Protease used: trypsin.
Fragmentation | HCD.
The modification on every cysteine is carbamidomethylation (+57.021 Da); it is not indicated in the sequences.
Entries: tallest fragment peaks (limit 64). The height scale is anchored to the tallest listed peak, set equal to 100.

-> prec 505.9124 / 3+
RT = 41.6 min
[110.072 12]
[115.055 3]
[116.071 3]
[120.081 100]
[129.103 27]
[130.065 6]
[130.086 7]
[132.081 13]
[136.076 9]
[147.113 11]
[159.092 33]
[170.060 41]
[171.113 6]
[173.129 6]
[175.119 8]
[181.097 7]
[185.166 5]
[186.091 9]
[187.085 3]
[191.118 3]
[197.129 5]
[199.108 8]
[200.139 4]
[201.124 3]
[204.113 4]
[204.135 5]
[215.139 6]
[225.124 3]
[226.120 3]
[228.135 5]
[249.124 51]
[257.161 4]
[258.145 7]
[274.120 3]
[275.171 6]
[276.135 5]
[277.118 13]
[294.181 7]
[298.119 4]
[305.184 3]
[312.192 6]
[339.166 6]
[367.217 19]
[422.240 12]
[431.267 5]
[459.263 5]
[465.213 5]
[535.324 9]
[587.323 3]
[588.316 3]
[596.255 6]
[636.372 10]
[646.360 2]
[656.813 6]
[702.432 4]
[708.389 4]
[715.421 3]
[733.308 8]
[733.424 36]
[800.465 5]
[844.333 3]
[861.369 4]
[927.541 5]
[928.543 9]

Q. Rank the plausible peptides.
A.
  WQLNIQHMCTGK (confidence 99%)

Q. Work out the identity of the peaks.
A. 159.092: Imm-W | 129.103: y1-H2O | 110.072: Imm-H | 147.113: y1 | 733.308: y6 | 130.086: y1-NH3 | 596.255: y5 | 465.213: y4 | 204.135: y2 | 298.119: b2-NH3 | 861.369: y7 | 844.333: y7-NH3 | 305.184: y3